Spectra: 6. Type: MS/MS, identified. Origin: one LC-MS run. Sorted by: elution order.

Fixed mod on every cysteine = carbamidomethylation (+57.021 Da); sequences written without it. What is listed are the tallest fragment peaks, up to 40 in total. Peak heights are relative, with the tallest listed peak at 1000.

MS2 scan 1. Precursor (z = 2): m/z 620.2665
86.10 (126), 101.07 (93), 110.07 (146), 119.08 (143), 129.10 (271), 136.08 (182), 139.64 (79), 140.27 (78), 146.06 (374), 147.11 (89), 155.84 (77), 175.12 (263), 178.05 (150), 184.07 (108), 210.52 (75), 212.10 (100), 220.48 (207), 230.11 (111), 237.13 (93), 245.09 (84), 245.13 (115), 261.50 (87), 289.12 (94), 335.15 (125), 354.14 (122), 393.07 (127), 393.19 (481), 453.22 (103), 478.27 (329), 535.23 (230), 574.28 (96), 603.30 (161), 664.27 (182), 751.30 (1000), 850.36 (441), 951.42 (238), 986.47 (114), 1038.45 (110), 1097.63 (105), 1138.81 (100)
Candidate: GSGSTVSEAECR (99%)
What each peak is: 751.30 = y6, 850.36 = y7, 175.12 = y1, 951.42 = y8, 535.23 = y4, 664.27 = y5, 335.15 = y2, 1038.45 = y9, 184.07 = b3-H2O, 289.12 = b4

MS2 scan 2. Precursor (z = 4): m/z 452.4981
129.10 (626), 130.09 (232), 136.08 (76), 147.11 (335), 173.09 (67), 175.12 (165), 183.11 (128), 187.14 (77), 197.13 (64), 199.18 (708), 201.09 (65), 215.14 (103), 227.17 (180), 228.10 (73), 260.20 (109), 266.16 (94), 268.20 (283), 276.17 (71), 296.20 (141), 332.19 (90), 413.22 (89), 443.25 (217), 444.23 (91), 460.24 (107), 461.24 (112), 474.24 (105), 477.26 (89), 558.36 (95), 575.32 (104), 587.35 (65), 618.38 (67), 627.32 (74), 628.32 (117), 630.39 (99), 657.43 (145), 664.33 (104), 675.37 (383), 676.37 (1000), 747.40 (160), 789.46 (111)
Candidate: HKITSADGHIESSALLK (90%)
What each peak is: 129.10 = y1-H2O, 147.11 = y1, 130.09 = y1-NH3, 260.20 = y2, 474.24 = b9++, 266.16 = b2, 187.14 = y3++, 618.38 = y6

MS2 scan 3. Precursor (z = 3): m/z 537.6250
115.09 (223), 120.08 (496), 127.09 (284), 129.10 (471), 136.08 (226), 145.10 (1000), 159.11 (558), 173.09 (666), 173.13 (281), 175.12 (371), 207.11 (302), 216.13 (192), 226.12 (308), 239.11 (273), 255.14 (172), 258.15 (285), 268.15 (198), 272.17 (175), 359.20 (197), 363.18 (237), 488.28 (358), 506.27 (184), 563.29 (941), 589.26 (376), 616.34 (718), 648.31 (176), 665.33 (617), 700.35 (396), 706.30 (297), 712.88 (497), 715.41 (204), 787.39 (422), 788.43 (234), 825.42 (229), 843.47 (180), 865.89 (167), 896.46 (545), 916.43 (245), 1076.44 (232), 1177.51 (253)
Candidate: SVPRGEAAGAVQELAR (90%)
What each peak is: 616.34 = y5, 159.11 = a2, 896.46 = b10, 712.88 = y14++, 175.12 = y1, 488.28 = y4, 825.42 = b9, 715.41 = y6, 843.47 = y8
Apparently also in the isolation window: ATPEHTVSFTCESHGFSPR/4 at m/z 537.50, with 173.09 = b2, 272.17 = y2, 359.20 = y3, 506.27 = y4, 563.29 = y5, 700.35 = y6, 787.39 = y7, 916.43 = y8, 1177.51 = y10

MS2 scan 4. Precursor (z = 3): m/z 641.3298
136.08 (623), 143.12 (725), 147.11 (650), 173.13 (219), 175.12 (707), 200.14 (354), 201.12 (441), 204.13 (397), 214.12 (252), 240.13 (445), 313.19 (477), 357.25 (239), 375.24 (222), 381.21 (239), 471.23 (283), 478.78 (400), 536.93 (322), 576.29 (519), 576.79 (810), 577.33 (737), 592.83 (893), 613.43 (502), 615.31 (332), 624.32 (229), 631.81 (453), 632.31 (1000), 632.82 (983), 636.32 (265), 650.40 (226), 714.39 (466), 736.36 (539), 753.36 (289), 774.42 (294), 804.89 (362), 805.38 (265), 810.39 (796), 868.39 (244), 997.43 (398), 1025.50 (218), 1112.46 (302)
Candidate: LSLHSLCSCDVHRPLK (90%)
What each peak is: 147.11 = y1, 736.36 = y12++, 201.12 = b2, 804.89 = y13++, 536.93 = y13+++, 357.25 = y3, 650.40 = y5, 375.24 = y6++, 173.13 = a2

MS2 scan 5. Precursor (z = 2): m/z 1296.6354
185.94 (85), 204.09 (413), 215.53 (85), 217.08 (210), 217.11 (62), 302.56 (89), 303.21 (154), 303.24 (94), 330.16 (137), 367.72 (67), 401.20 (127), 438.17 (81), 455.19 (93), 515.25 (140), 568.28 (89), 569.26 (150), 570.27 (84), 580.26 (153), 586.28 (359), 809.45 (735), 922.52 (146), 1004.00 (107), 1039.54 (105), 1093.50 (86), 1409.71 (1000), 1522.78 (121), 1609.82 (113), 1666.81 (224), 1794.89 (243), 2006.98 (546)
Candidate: SEIANAPDGAGSLPCTELPHDLSLK (90%)
What each peak is: 1409.71 = y12, 809.45 = y7, 2006.98 = y19, 586.28 = b6, 1794.89 = y17, 217.08 = b2, 569.26 = b6-NH3, 922.52 = y8, 515.25 = b5, 330.16 = b3, 401.20 = b4, 1522.78 = y13, 1609.82 = y14, 1004.00 = y19++, 568.28 = b6-H2O

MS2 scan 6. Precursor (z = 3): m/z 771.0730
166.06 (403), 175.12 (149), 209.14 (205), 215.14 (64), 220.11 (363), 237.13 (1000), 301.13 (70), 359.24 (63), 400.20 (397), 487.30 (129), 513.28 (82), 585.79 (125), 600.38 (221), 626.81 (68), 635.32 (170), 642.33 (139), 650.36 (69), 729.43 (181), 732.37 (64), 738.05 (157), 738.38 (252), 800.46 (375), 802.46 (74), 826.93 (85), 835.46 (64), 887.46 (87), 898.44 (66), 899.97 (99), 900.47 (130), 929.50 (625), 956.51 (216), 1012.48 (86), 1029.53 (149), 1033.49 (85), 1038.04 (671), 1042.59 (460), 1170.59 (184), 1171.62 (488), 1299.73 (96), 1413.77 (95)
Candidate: VHYLEQQNKEIEAEIQALR (99%)
What each peak is: 237.13 = b2, 1038.04 = y17++, 929.50 = y8, 1171.62 = y10, 1042.59 = y9, 400.20 = b3, 800.46 = y7, 738.38 = y18+++ isotope, 600.38 = y5, 956.51 = y16++, 209.14 = a2, 729.43 = y6, 635.32 = b10++, 738.05 = y18+++, 175.12 = y1, 1029.53 = y17-NH3++, 642.33 = b5, 900.47 = y15++ isotope, 487.30 = y4, 899.97 = y15++, 1299.73 = y11, 1413.77 = y12, 1012.48 = b8, 826.93 = y14-NH3++, 513.28 = b4, 301.13 = internal-HY, 650.36 = y11++, 898.44 = b7, 835.46 = y14++, 359.24 = y3

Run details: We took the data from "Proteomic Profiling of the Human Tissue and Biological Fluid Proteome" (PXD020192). The analysed material came from Homo sapiens. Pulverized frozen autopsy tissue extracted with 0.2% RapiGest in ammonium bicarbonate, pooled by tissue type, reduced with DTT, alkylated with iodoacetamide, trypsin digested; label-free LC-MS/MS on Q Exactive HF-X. Protease: trypsin. Fragmentation | HCD.